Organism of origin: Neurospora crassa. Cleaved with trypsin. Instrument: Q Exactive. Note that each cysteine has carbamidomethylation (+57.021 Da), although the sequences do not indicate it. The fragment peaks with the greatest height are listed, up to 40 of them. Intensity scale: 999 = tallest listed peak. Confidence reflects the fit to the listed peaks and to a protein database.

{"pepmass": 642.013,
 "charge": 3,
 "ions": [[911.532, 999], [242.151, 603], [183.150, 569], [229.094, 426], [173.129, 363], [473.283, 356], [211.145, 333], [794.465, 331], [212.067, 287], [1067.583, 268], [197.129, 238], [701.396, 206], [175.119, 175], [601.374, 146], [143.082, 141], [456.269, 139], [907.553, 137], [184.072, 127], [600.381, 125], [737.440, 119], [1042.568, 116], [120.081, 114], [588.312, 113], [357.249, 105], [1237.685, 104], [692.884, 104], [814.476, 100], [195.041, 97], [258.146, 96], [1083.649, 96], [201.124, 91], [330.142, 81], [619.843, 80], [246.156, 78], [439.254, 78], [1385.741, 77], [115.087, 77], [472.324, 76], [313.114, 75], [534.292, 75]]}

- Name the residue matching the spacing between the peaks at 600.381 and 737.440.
  The distance between the peaks is 137.059, which fits the residue mass of histidine (H), 137.059.

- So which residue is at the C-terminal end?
  R, that is, arginine.

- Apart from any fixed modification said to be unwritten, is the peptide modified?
  Modifications to report: none.

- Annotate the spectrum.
  120.081  imm. F
175.119  y1
212.067  b2-NH3
229.094  b2
246.156  y2
313.114  b3-NH3
330.142  b3
472.324  y4
534.292  y9^2
600.381  y5
692.884  y12^2
737.440  y6
794.465  y7
907.553  y8
1067.583  y9
1237.685  y11

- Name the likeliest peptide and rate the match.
  NNTPIFGICLGHQLLAR - very high, 99%